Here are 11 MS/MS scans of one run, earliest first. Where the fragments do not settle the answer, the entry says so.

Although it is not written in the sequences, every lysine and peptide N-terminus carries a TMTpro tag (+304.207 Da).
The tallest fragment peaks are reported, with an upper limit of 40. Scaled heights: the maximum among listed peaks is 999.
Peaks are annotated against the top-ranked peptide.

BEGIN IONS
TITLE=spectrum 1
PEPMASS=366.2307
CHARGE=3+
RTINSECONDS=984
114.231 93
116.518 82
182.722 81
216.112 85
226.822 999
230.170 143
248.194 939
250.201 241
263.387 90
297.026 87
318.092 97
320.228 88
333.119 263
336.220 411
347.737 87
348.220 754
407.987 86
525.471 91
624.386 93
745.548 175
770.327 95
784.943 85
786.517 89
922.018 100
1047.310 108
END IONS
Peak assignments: -
Leading candidate: no peptide assigned

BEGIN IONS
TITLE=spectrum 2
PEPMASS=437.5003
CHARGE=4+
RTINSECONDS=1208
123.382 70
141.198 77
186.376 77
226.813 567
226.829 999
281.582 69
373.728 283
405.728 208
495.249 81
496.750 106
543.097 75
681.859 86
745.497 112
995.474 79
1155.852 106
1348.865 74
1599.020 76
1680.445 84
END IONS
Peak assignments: -
Leading candidate: unidentified

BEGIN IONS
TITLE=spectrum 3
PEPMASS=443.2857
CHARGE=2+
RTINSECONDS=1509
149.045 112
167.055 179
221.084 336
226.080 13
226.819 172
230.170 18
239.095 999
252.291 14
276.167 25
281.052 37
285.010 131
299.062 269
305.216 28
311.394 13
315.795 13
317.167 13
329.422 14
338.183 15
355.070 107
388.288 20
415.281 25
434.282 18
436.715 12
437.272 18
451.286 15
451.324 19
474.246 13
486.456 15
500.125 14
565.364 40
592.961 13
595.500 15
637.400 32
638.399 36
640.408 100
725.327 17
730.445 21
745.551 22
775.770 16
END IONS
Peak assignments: -
Leading candidate: unidentified

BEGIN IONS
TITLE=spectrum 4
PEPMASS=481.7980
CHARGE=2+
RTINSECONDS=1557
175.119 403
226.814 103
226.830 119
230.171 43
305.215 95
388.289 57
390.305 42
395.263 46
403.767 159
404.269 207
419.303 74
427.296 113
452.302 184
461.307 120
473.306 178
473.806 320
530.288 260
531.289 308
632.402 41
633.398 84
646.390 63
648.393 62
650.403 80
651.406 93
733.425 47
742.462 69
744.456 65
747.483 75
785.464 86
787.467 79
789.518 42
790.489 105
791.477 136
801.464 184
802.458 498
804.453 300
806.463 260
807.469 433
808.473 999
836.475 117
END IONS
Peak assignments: -
Leading candidate: no reliable match

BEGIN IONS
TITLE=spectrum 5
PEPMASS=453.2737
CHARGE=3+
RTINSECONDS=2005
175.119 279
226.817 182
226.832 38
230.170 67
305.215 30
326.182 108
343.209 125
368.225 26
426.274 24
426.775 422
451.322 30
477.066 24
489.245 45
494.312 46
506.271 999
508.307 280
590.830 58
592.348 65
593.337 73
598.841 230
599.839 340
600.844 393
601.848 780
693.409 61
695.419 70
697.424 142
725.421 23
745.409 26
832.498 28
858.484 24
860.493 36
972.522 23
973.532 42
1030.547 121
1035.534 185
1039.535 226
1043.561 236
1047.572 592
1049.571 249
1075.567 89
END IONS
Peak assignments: -
Leading candidate: unknown

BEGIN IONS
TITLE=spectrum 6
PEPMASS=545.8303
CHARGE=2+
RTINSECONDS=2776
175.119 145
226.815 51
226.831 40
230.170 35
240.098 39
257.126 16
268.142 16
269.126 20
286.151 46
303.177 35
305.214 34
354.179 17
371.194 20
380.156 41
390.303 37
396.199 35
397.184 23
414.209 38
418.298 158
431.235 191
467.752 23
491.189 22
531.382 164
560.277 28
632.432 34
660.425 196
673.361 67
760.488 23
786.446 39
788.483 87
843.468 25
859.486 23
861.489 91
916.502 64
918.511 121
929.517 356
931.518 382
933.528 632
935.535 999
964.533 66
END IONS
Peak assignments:
* 175.119 = y1
* 303.177 = y2
* 431.235 = y4
* 560.277 = y5
* 673.361 = y6
* 418.298 = b1
* 531.382 = b2
* 660.425 = b3
* 788.483 = b5
* 286.151 = y2-NH3
* 414.209 = y4-NH3
* 390.303 = a1
* 632.432 = a3
* 760.488 = a5
* 257.126 = internal-AGQ
* 371.194 = internal-IEAG
* 305.214 = cleaved tag
Leading candidate: LIEAGQR
Estimated probability: 15%
Other contenders: LEIAGQR, 15%
The peaks leave doubt about the order of one residue pair.

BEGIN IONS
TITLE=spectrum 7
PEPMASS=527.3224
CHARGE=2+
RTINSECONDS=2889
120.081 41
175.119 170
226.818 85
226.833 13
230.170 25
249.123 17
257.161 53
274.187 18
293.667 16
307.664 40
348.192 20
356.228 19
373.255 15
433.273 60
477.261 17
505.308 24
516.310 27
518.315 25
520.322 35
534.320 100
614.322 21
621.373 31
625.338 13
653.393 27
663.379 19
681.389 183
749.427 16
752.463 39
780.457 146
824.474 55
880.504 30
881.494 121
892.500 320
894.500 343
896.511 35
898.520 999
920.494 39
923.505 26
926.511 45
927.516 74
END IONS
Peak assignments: -
Leading candidate: unidentified

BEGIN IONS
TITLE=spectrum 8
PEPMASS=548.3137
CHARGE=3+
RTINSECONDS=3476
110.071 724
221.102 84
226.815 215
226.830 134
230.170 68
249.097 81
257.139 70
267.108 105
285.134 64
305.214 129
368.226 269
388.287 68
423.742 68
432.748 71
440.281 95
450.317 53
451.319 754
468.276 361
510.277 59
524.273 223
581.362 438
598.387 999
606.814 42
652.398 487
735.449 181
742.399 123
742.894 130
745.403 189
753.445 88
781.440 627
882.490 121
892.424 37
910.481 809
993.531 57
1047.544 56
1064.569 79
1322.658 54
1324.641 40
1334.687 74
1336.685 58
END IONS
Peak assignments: -
Leading candidate: none found
Several fragments fit a peptide of similar m/z: YLAEEHFK (3+, m/z 548.98): y1 451.319, b2 581.362, y2 598.387, b3 652.398, y3 735.449, b4 781.440, b5 910.481, y5 993.531, b6 1047.544, y6 1064.569

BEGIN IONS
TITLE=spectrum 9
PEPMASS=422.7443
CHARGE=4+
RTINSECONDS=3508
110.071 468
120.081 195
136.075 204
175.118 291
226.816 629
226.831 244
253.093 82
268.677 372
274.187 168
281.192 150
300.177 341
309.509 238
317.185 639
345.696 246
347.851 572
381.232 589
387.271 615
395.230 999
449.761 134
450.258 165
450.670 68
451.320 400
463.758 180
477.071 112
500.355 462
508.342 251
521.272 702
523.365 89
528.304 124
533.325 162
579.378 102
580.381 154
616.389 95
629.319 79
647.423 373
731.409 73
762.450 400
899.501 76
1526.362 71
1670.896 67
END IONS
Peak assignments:
* 175.118 = y1
* 274.187 = y2
* 762.450 = y6
* 899.501 = y7
* 450.258 = y7++
* 463.758 = b5++
* 110.071 = H immonium
* 120.081 = F immonium
Leading candidate: LIEEHQGRFVR
Estimated probability: 40%

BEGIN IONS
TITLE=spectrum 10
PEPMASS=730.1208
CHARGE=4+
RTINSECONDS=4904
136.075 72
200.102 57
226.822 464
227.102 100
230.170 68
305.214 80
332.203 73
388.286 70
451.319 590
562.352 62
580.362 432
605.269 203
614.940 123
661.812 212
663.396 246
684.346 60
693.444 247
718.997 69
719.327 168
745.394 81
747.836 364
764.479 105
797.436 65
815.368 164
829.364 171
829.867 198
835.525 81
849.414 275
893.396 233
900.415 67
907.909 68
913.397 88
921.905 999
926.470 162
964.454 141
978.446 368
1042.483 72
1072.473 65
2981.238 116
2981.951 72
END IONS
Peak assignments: -
Leading candidate: no confident match

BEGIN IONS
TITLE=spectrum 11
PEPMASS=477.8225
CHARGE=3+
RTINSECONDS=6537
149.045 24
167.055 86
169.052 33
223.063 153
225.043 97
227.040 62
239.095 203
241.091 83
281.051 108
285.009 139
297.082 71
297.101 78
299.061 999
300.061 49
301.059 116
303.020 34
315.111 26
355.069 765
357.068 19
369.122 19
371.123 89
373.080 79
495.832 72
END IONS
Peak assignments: -
Leading candidate: no reliable match

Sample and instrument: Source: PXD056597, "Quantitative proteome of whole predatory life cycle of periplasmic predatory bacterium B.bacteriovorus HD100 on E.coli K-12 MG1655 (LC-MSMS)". Organism(s): Bdellovibrio bacteriovorus HD100. The sample: strain: HD100 and K-12 MG1655; material: cell pellet; genotype: wild type; medium: Ca/HEPES buffer. Enzyme: trypsin. For these measurements the instrument was Orbitrap Fusion Lumos.